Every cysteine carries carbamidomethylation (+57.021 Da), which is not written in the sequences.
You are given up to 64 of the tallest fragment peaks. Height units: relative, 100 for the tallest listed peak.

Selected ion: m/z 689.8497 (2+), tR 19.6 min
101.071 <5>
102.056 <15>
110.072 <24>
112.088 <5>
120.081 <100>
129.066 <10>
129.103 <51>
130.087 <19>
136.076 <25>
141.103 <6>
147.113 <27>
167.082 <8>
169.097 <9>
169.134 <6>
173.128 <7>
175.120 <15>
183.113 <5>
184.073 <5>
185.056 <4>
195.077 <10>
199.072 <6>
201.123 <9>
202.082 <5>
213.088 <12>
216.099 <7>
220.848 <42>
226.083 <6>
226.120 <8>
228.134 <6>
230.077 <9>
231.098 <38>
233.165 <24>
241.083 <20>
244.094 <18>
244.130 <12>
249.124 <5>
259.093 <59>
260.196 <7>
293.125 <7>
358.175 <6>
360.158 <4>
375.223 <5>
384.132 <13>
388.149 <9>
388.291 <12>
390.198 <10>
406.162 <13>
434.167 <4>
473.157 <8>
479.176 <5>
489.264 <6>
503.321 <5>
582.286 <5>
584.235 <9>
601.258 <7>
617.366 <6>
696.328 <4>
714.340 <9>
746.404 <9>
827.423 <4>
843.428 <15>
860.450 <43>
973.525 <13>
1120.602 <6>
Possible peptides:
1) EEFINENDKIK: 99%
Modifications: none
Calculated mass: 1377.6776 Da
Matched intensity: 61%
Backbone bonds with an ion: 9 of 10
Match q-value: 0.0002
From protein: Erythrocyte membrane-associated antigen (PF3D7_0703500, Q8IC35)
Taxon: Plasmodium falciparum
Measured neutral mass: 1377.685 Da
Order not fixed by the main ion series: none
Labelled peaks:
101.071 <5> unknown
102.056 <15> a1
110.072 <24> unknown
112.088 <5> unknown
120.081 <100> imm F
129.066 <10> unknown
129.103 <51> y1-H2O
130.087 <19> y1-NH3
136.076 <25> unknown
141.103 <6> unknown
147.113 <27> y1
167.082 <8> unknown
169.097 <9> unknown
169.134 <6> unknown
173.128 <7> unknown
175.120 <15> unknown
183.113 <5> unknown
184.073 <5> unknown
185.056 <4> unknown
195.077 <10> unknown
199.072 <6> unknown
201.123 <9> unknown
202.082 <5> internal-ND-CO
213.088 <12> unknown
216.099 <7> internal-NE-CO
220.848 <42> unknown
226.083 <6> internal-NE-H2O
226.120 <8> unknown
228.134 <6> internal-IN
230.077 <9> internal-ND
231.098 <38> a2
233.165 <24> unknown
241.083 <20> b2-H2O
244.094 <18> internal-NE
244.130 <12> internal-DK
249.124 <5> unknown
259.093 <59> b2
260.196 <7> y2
293.125 <7> unknown
358.175 <6> internal-NDK
360.158 <4> unknown
375.223 <5> unknown
384.132 <13> unknown
388.149 <9> b3-H2O
388.291 <12> y3
390.198 <10> unknown
406.162 <13> b3
434.167 <4> unknown
473.157 <8> unknown
479.176 <5> unknown
489.264 <6> unknown
503.321 <5> y4
582.286 <5> unknown
584.235 <9> unknown
601.258 <7> unknown
617.366 <6> y5
696.328 <4> unknown
714.340 <9> unknown
746.404 <9> y6
827.423 <4> unknown
843.428 <15> y7-NH3
860.450 <43> y7
973.525 <13> y8
1120.602 <6> y9

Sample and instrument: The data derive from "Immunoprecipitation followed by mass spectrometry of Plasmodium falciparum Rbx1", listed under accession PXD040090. Sample source (organism): Plasmodium falciparum 3D7. The sample was digested using trypsin. Fragmentation was carried out by HCD, with Q Exactive HF as the instrument.